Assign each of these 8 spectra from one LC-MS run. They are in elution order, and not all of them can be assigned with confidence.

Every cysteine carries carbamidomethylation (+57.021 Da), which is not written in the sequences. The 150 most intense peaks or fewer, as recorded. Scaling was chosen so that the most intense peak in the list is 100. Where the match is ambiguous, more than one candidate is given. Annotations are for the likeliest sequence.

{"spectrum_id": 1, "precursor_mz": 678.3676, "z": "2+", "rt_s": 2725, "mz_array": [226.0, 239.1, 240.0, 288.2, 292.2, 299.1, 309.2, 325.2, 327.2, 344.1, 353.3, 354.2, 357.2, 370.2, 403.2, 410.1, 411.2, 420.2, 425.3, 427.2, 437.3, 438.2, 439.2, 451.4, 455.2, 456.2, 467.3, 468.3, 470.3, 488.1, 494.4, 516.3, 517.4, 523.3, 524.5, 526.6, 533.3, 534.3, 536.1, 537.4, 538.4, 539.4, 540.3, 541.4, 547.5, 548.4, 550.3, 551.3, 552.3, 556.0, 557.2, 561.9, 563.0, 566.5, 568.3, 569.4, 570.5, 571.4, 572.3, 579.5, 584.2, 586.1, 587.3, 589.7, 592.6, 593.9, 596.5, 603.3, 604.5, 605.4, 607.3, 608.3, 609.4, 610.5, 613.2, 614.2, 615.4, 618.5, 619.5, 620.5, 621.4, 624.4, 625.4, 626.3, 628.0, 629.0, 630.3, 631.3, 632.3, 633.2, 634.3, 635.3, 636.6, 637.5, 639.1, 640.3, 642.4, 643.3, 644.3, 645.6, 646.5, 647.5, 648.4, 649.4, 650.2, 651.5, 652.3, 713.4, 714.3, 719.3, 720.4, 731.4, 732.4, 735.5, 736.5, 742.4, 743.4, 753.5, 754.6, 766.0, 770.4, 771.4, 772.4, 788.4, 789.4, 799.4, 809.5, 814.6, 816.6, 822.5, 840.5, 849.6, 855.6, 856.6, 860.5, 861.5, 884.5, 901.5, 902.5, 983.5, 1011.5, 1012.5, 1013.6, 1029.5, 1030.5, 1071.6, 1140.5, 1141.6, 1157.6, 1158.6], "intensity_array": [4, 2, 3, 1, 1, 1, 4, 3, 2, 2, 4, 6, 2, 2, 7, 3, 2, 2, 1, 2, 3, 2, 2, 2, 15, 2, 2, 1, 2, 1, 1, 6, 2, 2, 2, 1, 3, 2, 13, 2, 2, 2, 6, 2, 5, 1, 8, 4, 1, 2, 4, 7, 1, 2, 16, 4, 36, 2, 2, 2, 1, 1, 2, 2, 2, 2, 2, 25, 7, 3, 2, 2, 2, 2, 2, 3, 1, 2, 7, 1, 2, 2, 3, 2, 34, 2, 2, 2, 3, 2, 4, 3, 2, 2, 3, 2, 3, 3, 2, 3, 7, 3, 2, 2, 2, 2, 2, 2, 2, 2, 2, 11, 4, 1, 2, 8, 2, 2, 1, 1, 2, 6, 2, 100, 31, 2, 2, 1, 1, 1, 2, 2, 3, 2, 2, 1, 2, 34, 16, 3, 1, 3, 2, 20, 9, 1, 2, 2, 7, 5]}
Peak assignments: 788.4 (y7), 570.5 (y10-18^2), 901.5 (y8), 628.0 (y11^2), 789.4 (y7+i), 603.3 (y5), 1029.5 (y9), 568.3 (b5), 902.5 (y8+i), 455.2 (b4), 731.4 (y6), 1030.5 (y9+i), 550.3 (b5-18), 403.2 (y3), 1157.6 (y10), 604.5 (y5+i), 516.3 (y4), 540.3 (a5), 771.4 (y7-17), 1158.6 (y10+i), 309.2 (b3-18), 569.4 (b5+i), 732.4 (y6+i), 625.4 (b6), 1012.5 (y9-17), 456.2 (b4+i), 753.5 (b7), 607.3 (b6-18), 517.4 (y4+i), 772.4 (y7-17+i), 1013.6 (y9-17+i), 754.6 (b7+i)
Candidate peptides:
* TPQQIGQSLS[+27.9949]LR (prob. 85%)

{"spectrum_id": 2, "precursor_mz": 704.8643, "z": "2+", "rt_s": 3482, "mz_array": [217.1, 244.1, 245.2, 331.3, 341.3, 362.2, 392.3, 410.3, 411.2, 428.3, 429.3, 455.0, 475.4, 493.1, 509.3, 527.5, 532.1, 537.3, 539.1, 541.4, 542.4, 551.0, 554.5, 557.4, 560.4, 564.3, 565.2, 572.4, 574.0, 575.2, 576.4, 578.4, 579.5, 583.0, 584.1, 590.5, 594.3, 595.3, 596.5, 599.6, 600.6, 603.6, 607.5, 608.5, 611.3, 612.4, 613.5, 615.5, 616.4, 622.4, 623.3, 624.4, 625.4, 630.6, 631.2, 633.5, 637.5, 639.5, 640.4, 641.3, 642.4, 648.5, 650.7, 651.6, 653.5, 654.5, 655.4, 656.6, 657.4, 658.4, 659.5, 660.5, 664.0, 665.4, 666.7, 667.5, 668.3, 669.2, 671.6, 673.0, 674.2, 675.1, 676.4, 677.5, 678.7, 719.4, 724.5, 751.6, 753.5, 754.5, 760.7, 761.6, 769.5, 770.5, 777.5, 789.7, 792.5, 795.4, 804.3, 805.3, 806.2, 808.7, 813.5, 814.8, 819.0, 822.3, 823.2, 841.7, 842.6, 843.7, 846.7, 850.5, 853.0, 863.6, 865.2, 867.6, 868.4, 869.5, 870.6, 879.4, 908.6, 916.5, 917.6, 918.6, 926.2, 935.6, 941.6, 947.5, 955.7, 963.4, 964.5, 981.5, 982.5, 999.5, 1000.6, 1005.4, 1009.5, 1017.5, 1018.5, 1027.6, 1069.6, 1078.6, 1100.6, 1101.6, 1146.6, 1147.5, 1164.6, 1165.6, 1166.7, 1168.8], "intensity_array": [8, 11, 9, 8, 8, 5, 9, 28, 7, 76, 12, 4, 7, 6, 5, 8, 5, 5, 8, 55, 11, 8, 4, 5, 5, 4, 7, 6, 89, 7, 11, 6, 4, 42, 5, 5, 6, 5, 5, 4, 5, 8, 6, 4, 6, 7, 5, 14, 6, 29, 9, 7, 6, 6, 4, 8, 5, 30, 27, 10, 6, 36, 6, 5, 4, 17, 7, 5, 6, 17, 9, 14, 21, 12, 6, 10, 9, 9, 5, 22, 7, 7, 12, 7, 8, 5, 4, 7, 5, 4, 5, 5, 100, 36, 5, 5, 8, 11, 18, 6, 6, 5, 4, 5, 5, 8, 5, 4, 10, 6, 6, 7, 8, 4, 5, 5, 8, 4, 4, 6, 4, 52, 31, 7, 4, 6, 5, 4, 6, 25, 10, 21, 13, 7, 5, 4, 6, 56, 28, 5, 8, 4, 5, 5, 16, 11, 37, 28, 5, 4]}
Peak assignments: 769.5 (y7), 574.0 (y10-18^2), 428.3 (y4), 1017.5 (y9), 541.4 (y5), 916.5 (y8), 583.0 (y10^2), 1164.6 (y10), 648.5 (y11^2), 770.5 (y7+i), 917.6 (y8+i), 622.4 (b5-18), 1018.5 (y9+i), 410.3 (y4-18), 640.4 (b5), 981.5 (b8), 654.5 (y6), 1146.6 (y10-18), 982.5 (b8+i), 429.3 (y4+i), 542.4 (y5+i), 244.1 (y2), 1147.5 (y10-18+i), 641.3 (b5+i), 392.3 (b3), 623.3 (b5-18+i), 245.2 (b2), 331.3 (y3), 217.1 (a2), 868.4 (b7), 850.5 (b7-18), 612.4 (a5), 655.4 (y6+i), 637.5 (y6-17), 1078.6 (b9), 869.5 (b7+i)
Candidate peptides:
* IMM[+15.9949]TFS[+27.9949]IIPSPK (prob. 90%)

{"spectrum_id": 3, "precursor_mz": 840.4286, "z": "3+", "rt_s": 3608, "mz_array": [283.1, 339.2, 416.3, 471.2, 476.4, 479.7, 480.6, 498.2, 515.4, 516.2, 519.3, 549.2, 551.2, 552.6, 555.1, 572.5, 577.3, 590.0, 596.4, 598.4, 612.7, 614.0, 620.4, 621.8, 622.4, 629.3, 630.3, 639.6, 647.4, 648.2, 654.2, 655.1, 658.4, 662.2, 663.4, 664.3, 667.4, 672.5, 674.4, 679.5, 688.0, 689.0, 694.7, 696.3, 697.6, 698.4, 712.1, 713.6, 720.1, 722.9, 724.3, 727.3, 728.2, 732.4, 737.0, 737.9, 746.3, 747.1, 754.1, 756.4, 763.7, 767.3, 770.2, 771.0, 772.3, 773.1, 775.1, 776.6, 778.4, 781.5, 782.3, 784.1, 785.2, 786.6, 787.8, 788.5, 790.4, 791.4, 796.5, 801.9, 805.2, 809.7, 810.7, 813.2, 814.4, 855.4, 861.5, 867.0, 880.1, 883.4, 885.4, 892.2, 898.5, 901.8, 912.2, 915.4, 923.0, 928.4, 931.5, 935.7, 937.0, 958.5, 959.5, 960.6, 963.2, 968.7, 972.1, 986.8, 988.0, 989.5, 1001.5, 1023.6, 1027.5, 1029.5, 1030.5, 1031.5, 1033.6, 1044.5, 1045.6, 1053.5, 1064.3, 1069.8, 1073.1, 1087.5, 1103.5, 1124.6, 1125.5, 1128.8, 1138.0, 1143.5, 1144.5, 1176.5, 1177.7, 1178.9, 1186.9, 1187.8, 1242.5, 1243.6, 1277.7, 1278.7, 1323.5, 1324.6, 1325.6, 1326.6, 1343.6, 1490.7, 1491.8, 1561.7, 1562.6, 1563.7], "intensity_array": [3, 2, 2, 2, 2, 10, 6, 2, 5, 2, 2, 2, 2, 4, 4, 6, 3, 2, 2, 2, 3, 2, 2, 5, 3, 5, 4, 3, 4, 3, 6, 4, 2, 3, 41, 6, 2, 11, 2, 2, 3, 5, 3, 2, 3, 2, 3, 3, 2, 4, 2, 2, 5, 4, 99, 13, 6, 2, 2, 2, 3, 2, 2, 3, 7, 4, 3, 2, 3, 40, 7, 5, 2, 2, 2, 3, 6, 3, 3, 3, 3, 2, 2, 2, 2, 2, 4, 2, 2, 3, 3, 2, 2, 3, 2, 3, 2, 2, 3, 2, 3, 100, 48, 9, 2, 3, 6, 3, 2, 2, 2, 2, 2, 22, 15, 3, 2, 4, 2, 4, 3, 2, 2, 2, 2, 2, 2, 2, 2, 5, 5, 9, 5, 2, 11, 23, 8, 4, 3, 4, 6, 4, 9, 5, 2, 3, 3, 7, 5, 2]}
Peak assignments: 958.5 (y9), 737.0 (b14-18^2), 959.5 (y9+i), 663.4 (b13-18^2), 781.5 (b15^2), 1187.8 (y23-18^2), 1029.5 (y10), 1030.5 (y10+i), 1186.9 (b23^2), 672.5 (b13^2), 479.7 (y9^2), 1176.5 (y11), 1325.6 (b13-18), 1242.5 (b12), 1561.7 (b15), 790.4 (y7), 1143.5 (b11), 1562.6 (b15+i), 1177.7 (y11+i), 621.8 (b12^2), 1144.5 (b11+i), 861.5 (y8), 1243.6 (b12+i), 937.0 (y18^2), 1277.7 (y12), 791.4 (y7+i), 1491.8 (b14+i), 577.3 (y5), 1490.7 (b14), 1343.6 (b13)
Candidate peptides:
* [+27.9949]-VETGTMKPGDVVTFAPANVTTEVK (prob. 50%)
* VET[+27.9949]GTMKPGDVVTFAPANVTTEVK (prob. 20%)
* VETGT[+27.9949]MKPGDVVTFAPANVTTEVK (prob. 15%)
These differ only in where the modification sits.

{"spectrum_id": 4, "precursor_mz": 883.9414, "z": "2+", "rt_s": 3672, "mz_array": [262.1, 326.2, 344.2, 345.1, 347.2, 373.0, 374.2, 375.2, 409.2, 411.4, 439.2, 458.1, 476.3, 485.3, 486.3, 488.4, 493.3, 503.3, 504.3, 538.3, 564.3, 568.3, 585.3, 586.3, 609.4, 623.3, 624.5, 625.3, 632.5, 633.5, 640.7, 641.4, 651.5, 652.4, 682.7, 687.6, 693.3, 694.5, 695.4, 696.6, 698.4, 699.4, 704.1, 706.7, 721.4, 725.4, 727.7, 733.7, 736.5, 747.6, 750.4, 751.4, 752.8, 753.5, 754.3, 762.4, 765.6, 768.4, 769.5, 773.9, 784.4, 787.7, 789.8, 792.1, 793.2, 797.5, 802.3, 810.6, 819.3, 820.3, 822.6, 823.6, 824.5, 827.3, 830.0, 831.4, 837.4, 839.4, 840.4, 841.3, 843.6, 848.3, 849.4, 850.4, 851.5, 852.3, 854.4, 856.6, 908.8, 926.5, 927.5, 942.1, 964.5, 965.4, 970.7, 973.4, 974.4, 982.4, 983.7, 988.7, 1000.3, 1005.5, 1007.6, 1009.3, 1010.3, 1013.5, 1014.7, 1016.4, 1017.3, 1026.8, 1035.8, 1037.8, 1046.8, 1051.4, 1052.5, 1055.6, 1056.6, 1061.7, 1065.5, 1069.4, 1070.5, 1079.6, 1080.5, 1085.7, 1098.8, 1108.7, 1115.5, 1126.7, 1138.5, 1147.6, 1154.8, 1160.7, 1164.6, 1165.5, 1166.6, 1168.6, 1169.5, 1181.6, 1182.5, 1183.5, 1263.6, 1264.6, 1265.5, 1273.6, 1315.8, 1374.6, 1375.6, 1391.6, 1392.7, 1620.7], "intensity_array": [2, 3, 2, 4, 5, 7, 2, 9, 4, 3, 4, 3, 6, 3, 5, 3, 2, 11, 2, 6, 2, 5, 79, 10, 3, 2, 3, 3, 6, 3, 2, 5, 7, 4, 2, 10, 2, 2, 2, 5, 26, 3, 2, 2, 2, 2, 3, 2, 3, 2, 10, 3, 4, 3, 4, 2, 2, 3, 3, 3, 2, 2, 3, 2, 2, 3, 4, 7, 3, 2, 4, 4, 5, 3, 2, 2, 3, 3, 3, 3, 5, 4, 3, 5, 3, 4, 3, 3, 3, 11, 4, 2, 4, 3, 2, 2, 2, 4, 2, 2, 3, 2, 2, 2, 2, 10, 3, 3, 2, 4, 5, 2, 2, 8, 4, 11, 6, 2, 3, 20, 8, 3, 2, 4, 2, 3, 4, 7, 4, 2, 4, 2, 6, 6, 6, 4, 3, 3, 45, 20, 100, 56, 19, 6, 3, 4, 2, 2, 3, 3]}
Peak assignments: 585.3 (y5), 1182.5 (b9), 698.4 (y6), 1069.4 (b8), 1183.5 (b9+i), 1013.5 (y8), 586.3 (y5+i), 1051.4 (b8-18), 1070.5 (b8+i), 1126.7 (y9), 1164.6 (b9-18), 1273.6 (y10), 568.3 (y5-17), 754.3 (b6), 699.4 (y6+i), 1014.7 (y8+i), 488.4 (y4), 1620.7 (b13), 374.2 (y3)
Candidate peptides:
* [+42.0106]-NSSYFIEWIPNNIK (prob. 90%)

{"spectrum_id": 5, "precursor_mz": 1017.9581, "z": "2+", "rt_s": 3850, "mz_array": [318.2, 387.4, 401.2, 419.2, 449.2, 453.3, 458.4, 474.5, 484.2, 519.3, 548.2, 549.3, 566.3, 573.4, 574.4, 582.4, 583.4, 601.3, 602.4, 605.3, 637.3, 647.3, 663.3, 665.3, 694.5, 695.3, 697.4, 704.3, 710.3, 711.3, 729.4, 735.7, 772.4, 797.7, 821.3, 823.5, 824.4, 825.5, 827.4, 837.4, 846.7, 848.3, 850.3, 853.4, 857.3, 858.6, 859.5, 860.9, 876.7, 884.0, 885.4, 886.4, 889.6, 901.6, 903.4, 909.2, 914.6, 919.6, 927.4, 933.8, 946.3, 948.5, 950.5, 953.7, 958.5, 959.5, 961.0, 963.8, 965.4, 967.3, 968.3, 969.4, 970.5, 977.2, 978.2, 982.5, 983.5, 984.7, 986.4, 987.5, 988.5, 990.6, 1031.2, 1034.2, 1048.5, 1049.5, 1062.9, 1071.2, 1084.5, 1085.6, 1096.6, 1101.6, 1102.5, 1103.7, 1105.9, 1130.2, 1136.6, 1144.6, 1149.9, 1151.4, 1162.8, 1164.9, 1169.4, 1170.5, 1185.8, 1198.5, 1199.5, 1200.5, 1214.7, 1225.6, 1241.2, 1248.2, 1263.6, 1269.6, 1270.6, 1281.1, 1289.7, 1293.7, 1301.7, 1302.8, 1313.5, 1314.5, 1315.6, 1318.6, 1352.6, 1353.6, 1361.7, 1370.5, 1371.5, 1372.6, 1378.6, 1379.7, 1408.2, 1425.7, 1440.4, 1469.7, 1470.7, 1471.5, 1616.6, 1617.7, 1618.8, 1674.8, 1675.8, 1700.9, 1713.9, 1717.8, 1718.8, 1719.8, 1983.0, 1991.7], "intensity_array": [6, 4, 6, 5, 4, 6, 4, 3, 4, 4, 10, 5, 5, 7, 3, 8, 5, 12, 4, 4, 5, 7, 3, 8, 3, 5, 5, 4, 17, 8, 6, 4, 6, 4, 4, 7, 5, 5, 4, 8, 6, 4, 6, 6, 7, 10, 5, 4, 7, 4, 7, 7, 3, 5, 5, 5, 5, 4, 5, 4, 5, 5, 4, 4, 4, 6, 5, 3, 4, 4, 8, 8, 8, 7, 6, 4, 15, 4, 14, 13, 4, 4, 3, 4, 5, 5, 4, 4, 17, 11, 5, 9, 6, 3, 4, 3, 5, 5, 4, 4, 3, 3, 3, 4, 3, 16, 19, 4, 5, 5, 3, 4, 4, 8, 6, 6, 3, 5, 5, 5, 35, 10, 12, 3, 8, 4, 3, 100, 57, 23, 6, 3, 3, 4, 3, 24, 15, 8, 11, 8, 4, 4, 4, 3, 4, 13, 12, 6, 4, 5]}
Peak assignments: 1370.5 (y11), 1371.5 (y11+i), 1313.5 (y10), 1469.7 (y12), 1084.5 (y8), 710.3 (y5), 1198.5 (y9), 1470.7 (y12+i), 983.5 (y7), 1717.8 (y14), 1718.8 (y14+i), 1616.6 (y13), 1085.6 (y8+i), 1314.5 (y10+i), 548.2 (b5-18), 711.3 (y5+i), 582.4 (y4), 1352.6 (y11-18), 837.4 (b8), 665.3 (b6), 1617.7 (y13+i), 647.3 (b6-18), 453.3 (y3), 401.2 (b4-18), 318.2 (b3), 419.2 (b4), 566.3 (b5), 637.3 (a6), 704.3 (b7-18), 984.7 (y7+i), 965.4 (y7-18)
Candidate peptides:
* M[+15.9949]AVTFVGN[+0.9840]NTCIQEMFR (prob. 80%)
* M[+15.9949]AVTFVGNN[+0.9840]TCIQEMFR (prob. 20%)
These differ only in where the modification sits.

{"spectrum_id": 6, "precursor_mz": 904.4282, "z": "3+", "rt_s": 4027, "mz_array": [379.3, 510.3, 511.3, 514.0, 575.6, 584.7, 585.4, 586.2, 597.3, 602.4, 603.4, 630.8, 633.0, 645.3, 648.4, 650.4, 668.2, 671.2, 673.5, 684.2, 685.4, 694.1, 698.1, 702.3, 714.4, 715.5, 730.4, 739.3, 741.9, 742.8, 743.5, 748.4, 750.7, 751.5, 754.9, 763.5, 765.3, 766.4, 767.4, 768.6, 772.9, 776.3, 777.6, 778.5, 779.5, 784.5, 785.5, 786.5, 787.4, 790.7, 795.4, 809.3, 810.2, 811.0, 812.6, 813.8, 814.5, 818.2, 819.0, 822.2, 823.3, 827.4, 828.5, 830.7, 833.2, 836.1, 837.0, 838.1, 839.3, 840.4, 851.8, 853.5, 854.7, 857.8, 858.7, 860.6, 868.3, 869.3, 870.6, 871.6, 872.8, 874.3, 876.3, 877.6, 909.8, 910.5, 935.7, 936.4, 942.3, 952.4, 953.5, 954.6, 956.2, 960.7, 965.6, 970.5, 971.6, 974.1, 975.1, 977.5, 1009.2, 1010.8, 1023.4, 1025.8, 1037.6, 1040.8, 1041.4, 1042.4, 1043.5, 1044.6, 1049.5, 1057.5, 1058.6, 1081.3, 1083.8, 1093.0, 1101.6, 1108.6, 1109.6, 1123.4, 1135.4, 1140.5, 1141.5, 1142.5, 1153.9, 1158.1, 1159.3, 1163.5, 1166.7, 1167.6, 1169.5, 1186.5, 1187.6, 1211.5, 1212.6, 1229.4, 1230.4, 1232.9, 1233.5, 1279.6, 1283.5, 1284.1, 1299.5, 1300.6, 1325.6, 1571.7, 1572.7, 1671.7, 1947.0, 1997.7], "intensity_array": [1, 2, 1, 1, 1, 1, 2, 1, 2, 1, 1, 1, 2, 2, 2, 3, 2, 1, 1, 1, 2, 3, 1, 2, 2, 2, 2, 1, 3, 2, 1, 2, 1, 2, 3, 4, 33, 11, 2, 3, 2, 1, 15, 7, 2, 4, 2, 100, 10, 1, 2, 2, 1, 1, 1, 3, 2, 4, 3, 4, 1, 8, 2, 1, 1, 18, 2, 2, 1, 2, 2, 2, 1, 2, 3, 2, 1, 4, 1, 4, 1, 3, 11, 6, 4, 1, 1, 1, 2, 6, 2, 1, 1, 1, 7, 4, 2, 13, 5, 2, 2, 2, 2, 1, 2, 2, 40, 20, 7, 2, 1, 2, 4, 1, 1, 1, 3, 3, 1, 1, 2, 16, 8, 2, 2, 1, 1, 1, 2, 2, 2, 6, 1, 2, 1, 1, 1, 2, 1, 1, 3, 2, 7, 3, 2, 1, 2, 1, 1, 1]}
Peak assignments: nothing assigned
Candidate peptides: no peptide assigned

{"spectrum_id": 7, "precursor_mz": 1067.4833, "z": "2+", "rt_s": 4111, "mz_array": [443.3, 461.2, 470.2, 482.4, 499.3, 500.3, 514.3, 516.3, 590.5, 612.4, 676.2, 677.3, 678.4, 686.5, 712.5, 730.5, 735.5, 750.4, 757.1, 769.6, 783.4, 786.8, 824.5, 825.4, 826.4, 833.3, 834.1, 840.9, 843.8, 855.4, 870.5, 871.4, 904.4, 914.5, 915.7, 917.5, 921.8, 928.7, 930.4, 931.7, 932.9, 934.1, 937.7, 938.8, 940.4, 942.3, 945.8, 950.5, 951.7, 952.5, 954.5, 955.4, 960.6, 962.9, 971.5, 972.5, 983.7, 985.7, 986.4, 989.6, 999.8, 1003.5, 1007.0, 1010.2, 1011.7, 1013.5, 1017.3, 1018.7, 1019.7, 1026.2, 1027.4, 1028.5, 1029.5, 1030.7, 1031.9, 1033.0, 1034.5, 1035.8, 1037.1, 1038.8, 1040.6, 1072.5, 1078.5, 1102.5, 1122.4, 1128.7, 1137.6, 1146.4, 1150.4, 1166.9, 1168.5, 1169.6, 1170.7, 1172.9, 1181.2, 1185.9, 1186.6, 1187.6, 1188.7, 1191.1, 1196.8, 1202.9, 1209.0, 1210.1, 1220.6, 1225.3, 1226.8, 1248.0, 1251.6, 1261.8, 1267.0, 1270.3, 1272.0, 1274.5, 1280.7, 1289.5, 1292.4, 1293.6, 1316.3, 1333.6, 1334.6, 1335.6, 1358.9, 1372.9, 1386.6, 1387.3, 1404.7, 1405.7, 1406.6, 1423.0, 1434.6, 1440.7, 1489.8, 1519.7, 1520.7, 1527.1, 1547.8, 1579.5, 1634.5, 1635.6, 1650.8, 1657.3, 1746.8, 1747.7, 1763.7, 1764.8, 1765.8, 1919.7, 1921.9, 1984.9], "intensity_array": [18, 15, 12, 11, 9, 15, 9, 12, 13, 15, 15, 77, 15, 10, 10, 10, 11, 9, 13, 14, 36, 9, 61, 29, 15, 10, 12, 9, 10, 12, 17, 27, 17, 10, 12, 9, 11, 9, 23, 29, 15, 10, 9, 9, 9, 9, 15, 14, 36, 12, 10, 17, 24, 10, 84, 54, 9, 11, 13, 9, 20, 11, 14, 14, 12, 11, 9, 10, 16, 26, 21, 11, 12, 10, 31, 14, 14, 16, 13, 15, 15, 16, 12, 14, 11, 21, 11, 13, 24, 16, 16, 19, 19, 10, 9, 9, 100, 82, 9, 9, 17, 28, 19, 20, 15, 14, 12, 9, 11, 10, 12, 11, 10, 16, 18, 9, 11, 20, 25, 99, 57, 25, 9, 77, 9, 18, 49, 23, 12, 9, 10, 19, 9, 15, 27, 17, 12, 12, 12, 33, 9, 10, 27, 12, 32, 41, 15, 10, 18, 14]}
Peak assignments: 1186.6 (y11), 1333.6 (y12), 971.5 (y9), 1187.6 (y11+i), 677.3 (y7), 824.5 (y8), 1334.6 (y12+i), 972.5 (y9+i), 1404.7 (y13), 1764.8 (y16+i), 783.4 (b8-18), 1763.7 (y16), 825.4 (y8+i), 1746.8 (y16-17), 960.6 (y18^2), 1405.7 (y13+i), 930.4 (b9-18), 1293.6 (b12-17), 1169.6 (y11-17), 1440.7 (b13-17), 1072.5 (y10), 678.4 (y7+i), 461.2 (y5), 1519.7 (y14), 500.3 (b5), 590.5 (y6), 1747.7 (y16-17+i), 482.4 (b5-18), 730.5 (b7)
Candidate peptides:
* TIGVEDDAFNTFFSET[+27.9949]GAGK (prob. 70%)

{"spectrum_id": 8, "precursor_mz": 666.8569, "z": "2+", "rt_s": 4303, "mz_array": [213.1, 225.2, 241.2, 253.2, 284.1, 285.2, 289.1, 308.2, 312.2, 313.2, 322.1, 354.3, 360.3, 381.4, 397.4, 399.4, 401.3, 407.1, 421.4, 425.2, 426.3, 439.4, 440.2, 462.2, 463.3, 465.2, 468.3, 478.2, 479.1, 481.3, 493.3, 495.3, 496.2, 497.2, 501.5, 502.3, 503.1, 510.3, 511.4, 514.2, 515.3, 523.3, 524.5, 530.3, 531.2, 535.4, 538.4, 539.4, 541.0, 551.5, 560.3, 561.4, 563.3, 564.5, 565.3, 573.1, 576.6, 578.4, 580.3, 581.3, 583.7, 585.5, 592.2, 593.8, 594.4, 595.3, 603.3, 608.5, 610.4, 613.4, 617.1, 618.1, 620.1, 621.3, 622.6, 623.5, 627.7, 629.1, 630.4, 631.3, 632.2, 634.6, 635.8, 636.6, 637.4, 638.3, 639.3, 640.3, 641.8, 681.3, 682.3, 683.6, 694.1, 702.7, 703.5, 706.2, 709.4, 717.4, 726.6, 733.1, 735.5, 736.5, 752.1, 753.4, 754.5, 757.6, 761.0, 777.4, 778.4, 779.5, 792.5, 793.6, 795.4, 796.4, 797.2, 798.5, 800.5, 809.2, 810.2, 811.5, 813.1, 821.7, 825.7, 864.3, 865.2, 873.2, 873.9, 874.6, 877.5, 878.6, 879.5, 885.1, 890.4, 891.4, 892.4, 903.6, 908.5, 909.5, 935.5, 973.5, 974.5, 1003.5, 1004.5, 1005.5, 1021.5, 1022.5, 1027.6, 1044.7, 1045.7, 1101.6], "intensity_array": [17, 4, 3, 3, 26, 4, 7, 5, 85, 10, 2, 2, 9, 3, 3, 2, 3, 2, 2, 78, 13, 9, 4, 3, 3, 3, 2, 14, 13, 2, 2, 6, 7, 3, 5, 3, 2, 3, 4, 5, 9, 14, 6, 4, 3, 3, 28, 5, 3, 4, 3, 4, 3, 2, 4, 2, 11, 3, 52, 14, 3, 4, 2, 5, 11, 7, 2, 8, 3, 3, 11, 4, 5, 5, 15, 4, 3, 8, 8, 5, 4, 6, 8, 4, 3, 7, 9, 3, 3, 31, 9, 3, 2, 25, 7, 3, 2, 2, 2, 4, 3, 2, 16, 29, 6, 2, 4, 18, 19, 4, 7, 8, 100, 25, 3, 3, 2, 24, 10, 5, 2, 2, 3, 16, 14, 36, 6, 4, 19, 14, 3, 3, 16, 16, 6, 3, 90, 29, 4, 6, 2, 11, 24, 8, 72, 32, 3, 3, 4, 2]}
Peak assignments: 795.4 (y8), 908.5 (y9), 312.2 (b2), 425.2 (b3), 1021.5 (y10), 580.3 (y6), 1022.5 (y10+i), 681.3 (y7), 909.5 (y9+i), 753.4 (b6), 538.4 (b4), 284.1 (a2), 796.4 (y8+i), 1004.5 (y10-17), 777.4 (y8-18), 891.4 (y9-17), 890.4 (y9-18), 523.3 (y5), 581.3 (y6+i), 426.3 (b3+i), 1003.5 (y10-18), 360.3 (y4), 682.3 (y7+i), 1005.5 (y10-17+i), 289.1 (y3), 892.4 (y9-17+i), 754.5 (b6+i), 973.5 (b8), 524.5 (y5+i), 539.4 (b4+i), 510.3 (a4), 974.5 (b8+i), 1101.6 (b10)
Candidate peptides:
* [+26.0157]-VWLLNTGYAGGR (prob. 70%)

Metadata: Species of origin: Trypanosoma cruzi Dm28c. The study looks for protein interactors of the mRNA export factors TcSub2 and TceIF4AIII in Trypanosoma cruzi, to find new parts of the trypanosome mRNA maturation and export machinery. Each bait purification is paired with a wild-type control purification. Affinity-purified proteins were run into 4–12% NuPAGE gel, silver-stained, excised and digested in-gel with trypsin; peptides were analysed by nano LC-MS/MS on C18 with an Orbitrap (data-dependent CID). Sample conditions: strain: Dm28c; genotype: wild type. Digestion protease: trypsin. For these measurements the instrument was LTQ Orbitrap XL ETD. Fragment tolerance: 0.5 m/z.